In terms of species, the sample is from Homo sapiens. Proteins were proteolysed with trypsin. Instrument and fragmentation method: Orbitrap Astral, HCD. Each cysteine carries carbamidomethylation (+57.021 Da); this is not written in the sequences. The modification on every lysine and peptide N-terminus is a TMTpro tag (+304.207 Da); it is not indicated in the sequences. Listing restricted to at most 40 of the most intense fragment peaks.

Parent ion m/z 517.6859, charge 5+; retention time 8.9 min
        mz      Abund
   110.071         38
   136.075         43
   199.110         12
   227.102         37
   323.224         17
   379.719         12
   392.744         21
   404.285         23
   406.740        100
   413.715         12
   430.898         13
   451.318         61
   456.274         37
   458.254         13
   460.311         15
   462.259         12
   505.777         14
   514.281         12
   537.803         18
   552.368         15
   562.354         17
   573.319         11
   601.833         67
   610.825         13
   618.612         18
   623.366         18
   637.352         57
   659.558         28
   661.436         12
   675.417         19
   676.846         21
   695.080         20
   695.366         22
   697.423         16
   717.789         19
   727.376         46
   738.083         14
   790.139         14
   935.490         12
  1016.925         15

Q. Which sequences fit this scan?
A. LWAHVYAGAPVSSPEYTK, almost certain

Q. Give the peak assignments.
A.
- 406.740: b4++
- 601.833: b8++
- 451.318: y1
- 637.352: b9++
- 136.075: Y immonium
- 110.071: H immonium
- 456.274: b5++
- 227.102: internal PE
- 675.417: b3
- 537.803: b6++
- 697.423: y3-H2O
- 552.368: y2
- 505.777: y6-H2O++
- 462.259: y5-H2O++
- 935.490: b15++
- 514.281: precursor-NH3^5
- 573.319: b7++

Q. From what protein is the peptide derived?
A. Ubiquitin-conjugating enzyme E2 K (UBE2K, P61086), residues 147 to 164.

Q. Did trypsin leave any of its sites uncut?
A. No.

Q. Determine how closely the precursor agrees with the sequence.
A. -2.0 ppm, based on a calculated m/z of 517.6869.

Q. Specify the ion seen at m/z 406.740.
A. The identity of the m/z 406.740 peak is b4++: the first 4 residues (LWAH), charge 2+.